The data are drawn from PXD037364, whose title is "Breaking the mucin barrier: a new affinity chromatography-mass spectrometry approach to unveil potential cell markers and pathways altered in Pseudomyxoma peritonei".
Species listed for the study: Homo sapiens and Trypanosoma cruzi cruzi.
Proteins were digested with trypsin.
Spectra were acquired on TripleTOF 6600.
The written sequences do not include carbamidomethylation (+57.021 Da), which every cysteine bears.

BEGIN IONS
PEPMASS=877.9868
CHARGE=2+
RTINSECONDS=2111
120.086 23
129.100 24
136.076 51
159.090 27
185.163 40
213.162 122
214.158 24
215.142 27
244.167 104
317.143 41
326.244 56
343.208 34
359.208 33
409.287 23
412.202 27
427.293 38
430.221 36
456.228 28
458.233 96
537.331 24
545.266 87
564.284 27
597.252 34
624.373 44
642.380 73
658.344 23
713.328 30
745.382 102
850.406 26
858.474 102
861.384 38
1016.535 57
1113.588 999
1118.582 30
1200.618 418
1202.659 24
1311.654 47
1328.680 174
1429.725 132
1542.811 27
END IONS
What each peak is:
1016.535 → y9
1113.588 → y10
1429.725 → y12
1542.811 → y13
213.162 → b2
326.244 → b3
642.380 → b5
624.373 → b5-H2O
185.163 → a2
430.221 → internal LCR
159.090 → immonium W
Proposed peptide: VLLCRPGWNAVARSR, probability 0.90
Elemental formula: C76H127N27O19S
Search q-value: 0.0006
Neutral mass: 1753.959 Da
Order not fixed by the main ion series: V1-L2, C4-R5, G7-R15